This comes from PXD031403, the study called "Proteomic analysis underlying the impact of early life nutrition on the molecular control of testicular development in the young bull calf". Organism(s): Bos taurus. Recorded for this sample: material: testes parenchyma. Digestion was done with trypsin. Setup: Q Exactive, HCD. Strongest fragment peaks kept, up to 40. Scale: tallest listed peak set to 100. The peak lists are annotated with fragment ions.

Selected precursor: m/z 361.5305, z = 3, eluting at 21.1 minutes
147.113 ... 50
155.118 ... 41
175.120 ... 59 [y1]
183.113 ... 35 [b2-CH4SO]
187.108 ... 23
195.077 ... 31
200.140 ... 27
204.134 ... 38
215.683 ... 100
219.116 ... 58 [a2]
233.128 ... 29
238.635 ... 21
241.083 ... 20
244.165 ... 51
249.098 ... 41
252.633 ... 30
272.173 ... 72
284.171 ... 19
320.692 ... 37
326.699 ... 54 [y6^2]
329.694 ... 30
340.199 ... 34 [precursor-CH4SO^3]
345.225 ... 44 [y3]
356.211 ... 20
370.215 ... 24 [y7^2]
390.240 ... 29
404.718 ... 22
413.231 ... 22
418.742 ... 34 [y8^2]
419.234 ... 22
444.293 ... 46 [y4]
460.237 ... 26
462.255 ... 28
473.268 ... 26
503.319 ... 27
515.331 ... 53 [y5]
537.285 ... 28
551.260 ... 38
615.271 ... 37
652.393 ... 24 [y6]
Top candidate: M[Oxidation]VPSHAVVAR (prob. 0.98)
Matched intensity: 32%
Cleavages seen: 7 of 9